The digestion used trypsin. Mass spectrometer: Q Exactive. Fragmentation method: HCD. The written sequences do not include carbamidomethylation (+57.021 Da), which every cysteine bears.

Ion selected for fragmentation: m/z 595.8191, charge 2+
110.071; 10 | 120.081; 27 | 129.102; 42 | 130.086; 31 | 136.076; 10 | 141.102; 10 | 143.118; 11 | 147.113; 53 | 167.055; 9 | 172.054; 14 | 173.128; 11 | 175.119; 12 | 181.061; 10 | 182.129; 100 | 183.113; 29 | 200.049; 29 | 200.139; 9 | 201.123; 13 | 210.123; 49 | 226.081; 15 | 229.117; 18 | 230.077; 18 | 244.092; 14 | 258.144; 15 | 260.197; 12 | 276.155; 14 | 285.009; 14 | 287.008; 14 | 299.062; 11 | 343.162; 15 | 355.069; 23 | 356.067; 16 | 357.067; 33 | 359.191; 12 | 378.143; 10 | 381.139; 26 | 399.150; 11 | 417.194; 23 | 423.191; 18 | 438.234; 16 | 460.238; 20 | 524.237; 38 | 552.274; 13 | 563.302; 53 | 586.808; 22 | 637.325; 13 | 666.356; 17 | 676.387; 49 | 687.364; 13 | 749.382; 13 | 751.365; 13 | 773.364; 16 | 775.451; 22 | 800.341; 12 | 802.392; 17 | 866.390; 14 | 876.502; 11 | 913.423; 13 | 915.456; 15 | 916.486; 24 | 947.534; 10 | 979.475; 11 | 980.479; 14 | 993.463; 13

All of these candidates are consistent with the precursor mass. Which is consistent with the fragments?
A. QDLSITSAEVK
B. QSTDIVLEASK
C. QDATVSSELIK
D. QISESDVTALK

QDATVSSELIK, candidate C.

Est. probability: 99%
Annotated peaks:
mz,ion
147.11,y1
676.39,y6
129.10,y1-H2O
130.09,y1-NH3
417.19,internal SSEL
775.45,y7
586.81,p-H2O++
226.08,b2-H2O
244.09,b2
913.42,b9-H2O
800.34,b8-H2O
260.20,y2
359.19,internal ATVS
399.15,b4-NH3
876.50,y8
947.53,y9